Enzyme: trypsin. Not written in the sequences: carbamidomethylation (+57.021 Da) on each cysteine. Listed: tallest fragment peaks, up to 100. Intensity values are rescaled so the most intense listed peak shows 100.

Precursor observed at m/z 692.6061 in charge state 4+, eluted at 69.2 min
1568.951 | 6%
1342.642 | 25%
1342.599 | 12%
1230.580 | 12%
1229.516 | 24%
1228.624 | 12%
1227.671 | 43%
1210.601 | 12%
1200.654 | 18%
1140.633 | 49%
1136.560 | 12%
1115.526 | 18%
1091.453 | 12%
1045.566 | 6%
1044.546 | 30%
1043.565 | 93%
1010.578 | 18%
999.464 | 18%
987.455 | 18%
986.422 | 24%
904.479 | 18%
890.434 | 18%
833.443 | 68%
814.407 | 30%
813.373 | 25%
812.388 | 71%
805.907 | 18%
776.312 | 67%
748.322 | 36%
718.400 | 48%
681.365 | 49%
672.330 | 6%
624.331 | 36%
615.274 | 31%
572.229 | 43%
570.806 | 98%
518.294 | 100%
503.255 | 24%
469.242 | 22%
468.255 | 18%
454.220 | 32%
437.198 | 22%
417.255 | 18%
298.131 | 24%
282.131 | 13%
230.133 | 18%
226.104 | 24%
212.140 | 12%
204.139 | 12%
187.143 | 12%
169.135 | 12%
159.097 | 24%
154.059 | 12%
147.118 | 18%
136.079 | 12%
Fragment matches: y3 (417.255), b7++ (437.198), y4 (518.294), y10++ (570.806), b10++ (615.274), y6 (718.400), a6 (748.322), b6 (776.312), b14-NH3++ (805.907), b14++ (814.407), y7 (833.443), b8 (986.422), y9 (1043.565), y10 (1140.633), y11-NH3 (1210.601), y11 (1227.671), b10 (1229.516), b11 (1342.642)
Putative peptide: ACHPYFPLQDIVVSPPLDSLTLER, probability 99%
PTMs: only the fixed ones
Calculated mass: 2766.4051 Da
Precursor mass error: -3.5 ppm
Share of listed intensity explained: 52%
Backbone bonds with an ion: 12 of 23
Order not shown by the fragments: A1-F6, Q9-D10, P16-L17, S19-L20, L22-R24